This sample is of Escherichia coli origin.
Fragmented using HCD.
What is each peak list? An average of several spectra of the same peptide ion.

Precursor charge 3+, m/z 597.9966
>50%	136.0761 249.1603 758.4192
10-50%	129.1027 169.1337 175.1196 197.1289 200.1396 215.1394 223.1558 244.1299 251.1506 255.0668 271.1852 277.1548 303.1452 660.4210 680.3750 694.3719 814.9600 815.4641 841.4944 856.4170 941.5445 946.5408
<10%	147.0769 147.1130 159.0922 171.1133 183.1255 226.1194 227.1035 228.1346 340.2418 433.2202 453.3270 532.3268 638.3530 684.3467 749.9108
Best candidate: YIGVGERIEDLRPFK (confidence 90%)
PTMs: none
Formula: C82H130N22O23
Calculated mass: 1790.9679 Da
Matched intensity: 49%
Cleavages seen: 6 of 14
Protein match: Signal recognition particle receptor FtsY (ftsY, P10121)
Location: 470-484
Organism: Escherichia coli
Assignments: 758.4192 y(13)++, 136.0761 immonium Y, 249.1603 a(2), 660.4210 y(5), 129.1027 y(1)-H2O, 680.3750 y(11)++, 815.4641 y(14)++ M+1, 814.9600 y(14)++, 277.1548 b(2), 147.1130 y(1), 749.9108 b(13)++, 171.1133 internal-IG